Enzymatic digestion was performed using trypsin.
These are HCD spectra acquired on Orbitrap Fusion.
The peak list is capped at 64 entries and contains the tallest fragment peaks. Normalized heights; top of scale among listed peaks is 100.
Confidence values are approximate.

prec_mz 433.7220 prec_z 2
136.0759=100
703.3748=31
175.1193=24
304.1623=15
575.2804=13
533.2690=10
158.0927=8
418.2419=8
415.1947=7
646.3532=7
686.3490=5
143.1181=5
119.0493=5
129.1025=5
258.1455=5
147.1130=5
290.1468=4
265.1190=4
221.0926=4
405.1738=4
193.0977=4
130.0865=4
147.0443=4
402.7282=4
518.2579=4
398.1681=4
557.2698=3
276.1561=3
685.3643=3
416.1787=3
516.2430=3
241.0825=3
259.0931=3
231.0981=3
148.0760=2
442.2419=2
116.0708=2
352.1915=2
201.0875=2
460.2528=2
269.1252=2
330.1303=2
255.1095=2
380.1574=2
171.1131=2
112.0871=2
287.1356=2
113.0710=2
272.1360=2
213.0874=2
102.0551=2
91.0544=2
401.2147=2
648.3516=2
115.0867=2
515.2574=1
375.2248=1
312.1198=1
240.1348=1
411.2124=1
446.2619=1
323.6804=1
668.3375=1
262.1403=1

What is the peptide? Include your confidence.
YGIDRDK
Estimated confidence: 0.99

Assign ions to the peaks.
136.0759 [Y immonium]; 703.3748 [y(6)]; 533.2690 [y(4)]; 418.2419 [y(3)]; 646.3532 [y(5)]; 686.3490 [y(6)-NH3]; 143.1181 [internal GI-CO]; 129.1025 [y(1)-H2O]; 147.1130 [y(1)]; 221.0926 [b(2)]; 193.0977 [a(2)]; 130.0865 [y(1)-NH3]; 685.3643 [y(6)-H2O]; 516.2430 [y(4)-NH3]; 442.2419 [internal GIDR]; 352.1915 [y(6)(2+)]; 171.1131 [internal GI]; 112.0871 [R-NH3 immonium]; 272.1360 [internal DR]; 401.2147 [y(3)-NH3]; 515.2574 [y(4)-H2O]; 323.6804 [y(5)(2+)]; 262.1403 [y(2)]

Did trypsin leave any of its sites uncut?
Count: 1. Location: after R5.

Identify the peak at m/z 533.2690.
Peak m/z 533.2690 -> y(4): the last 4 residues (DRDK), charge 1+.

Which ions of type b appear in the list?
b2.